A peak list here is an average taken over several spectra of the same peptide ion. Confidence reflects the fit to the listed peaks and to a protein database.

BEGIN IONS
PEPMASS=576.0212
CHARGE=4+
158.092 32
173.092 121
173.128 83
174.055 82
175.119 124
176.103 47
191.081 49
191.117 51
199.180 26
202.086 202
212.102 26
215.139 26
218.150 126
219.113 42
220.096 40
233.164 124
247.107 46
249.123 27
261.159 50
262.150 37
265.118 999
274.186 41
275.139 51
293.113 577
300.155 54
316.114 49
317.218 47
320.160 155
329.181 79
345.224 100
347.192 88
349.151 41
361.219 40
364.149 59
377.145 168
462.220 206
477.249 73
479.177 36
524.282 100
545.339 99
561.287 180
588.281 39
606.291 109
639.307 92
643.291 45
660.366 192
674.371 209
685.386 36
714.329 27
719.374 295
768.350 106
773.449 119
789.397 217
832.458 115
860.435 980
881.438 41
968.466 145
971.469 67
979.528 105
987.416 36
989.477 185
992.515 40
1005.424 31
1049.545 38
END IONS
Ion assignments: y1-NH3 at 158.092 | y1 at 175.119 | a2 at 191.117 | b2 at 219.113 | y2 at 262.150 | y5 2+ at 320.160 | y3 at 361.219 | y4 at 524.282 | y5 at 639.307 | y6 at 768.350 | y7 at 881.438 | y8 at 968.466 | b10-H2O at 987.416 | b10 at 1005.424
Candidate peptides: {"FASTHTDSSAQTVSLEDYVSR": "high"}
Modifications: none | Calculated mass: 2300.0557 Da | Explained intensity: 13% | Backbone bonds with an ion: 10 of 20

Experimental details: Species sampled: Escherichia coli. Ions fragmented via HCD.